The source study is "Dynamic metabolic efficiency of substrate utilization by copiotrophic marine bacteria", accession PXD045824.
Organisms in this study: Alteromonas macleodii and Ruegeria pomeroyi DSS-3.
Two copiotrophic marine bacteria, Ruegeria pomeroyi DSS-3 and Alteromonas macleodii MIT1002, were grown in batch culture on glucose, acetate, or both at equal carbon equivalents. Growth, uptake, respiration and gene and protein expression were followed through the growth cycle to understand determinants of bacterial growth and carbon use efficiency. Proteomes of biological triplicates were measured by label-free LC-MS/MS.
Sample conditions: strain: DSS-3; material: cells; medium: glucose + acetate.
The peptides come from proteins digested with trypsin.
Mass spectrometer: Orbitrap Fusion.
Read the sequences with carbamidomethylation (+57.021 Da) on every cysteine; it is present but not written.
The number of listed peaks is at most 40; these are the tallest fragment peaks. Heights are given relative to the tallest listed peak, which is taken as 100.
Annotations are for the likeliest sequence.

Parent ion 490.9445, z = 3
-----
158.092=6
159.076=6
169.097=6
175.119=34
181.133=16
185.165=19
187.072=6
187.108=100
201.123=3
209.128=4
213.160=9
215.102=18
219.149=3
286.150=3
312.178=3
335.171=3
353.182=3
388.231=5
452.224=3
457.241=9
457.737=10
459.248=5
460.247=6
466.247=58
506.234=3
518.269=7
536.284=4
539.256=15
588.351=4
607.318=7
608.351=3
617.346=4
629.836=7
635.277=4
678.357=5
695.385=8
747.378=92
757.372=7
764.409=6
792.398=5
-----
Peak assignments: y1-NH3 (158.092) | y1 (175.119) | a2 (185.165) | b2 (213.160) | y8-H2O^2 (457.241) | y8-NH3^2 (457.737) | y8^2 (466.247) | y11^2 (629.836)
Top candidate: IVVIDPPRHGPDR
Chance of being right: 90%
Chemical formula: C65H107N21O18 | Theoretical neutral mass: 1469.8103 Da | Precursor mass error: +0.9 ppm | Share of listed intensity explained: 29% | Backbone bonds with an ion: 3 of 12 | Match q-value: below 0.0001 | Protein match: Universal stress protein family protein (SPO3527, Q5LMN6) | Organism: Ruegeria pomeroyi | Measured neutral mass: 1469.812 Da | Order taken from the database: I1-V2, V3-D5, P6-D12
Likely co-fragmented peptide: REYGEEDSLNVR, charge 3, m/z 489.57; its peaks: b2 (286.150) | y3 (388.231) | b4 (506.234) | y5 (588.351) | b5 (635.277)